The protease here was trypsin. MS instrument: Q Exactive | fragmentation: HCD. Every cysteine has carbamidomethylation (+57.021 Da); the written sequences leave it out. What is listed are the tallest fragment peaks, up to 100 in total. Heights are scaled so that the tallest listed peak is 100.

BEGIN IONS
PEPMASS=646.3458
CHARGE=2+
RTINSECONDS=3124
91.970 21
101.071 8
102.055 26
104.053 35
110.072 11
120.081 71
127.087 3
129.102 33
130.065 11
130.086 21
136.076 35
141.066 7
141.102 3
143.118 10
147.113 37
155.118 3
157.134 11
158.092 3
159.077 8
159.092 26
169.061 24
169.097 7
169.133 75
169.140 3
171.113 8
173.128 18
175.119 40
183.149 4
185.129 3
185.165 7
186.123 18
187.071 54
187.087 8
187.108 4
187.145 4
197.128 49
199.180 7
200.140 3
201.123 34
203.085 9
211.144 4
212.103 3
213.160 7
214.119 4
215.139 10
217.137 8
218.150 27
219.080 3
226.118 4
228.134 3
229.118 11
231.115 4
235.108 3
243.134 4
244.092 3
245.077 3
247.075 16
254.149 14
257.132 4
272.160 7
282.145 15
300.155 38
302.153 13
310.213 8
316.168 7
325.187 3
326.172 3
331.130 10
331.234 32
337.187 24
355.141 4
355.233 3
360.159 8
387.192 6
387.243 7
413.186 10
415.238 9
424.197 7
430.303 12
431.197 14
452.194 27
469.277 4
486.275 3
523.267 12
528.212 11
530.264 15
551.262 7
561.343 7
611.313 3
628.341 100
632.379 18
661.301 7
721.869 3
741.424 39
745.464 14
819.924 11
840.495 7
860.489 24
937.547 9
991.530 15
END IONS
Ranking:
* EGLMDLAMVIAK selected as M+1	probable
Molecular formula: C56H99N13O17S2
Theoretical neutral mass: 1289.6723 Da
Share of listed intensity explained: 38%
Residues the ladder does not order: E1-G2
Labelled peaks: 187.071: b2, 300.155: b3, 147.113: y1, 104.053: Imm-M, 201.123: y2-NH3, 129.102: y1-H2O, 331.234: y3, 218.150: y2, 102.055: a1, 860.489: y8, 169.061: b2-H2O, 130.086: y1-NH3, 632.379: y6, 282.145: b3-H2O, 991.530: y9, 431.197: b4, 745.464: y7, 302.153: int GLM, 430.303: y4, 528.212: b5-H2O, 413.186: b4-H2O, 415.238: int LAMV, 360.159: int LMD, 159.077: a2, 316.168: int LAM, 561.343: y5, 272.160: a3, 200.140: y2-H2O
Likely co-fragmented peptide: [Gln->pyro-Glu]-QGWPVLPLQDR (2+), giving 175.119: y1, 355.141: b3, 452.194: b4, 551.262: b5, 628.341: y5, 741.424: y6, 840.495: y7, 937.547: y8